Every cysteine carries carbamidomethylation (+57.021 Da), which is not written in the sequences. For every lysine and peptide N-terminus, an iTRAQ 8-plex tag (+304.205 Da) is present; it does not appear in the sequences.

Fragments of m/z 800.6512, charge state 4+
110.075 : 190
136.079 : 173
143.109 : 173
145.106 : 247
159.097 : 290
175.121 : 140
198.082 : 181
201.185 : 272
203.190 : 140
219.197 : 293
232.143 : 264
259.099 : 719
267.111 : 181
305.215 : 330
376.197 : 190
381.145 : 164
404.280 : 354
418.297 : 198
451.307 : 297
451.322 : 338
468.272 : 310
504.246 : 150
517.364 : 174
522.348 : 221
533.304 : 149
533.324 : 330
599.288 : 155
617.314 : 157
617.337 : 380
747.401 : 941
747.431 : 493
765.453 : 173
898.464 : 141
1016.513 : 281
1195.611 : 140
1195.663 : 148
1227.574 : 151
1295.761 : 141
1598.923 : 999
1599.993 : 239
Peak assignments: 175.121 -> y(1); 305.215 -> whole tag; 376.197 -> y(3); 418.297 -> b(1); 504.246 -> y(4); 533.324 -> b(2); 617.337 -> y(5); 747.431 -> b(4); 1016.513 -> y(8)
Candidate: IDVDPPDGFVSEHELTQWNVLQSNR, probability 90%
PTMs: only the fixed ones
Molecular formula: C134[13C]7H215N38[15N]O46
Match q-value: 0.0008
Observed mass: 3198.576 Da
Residues whose order the peaks leave open: V3-D4, P5-Q17, W18-V20, S23-N24

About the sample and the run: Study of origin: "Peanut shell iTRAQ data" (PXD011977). The sample material stems from Arachis hypogaea. Recorded for this sample: run type: fraction series; material: shell; extract: high-pH reversed-phase peptide fraction; itraq channels: mixed treatment conditions. Protein digestion was performed with trypsin. Source instrument: TripleTOF 5600.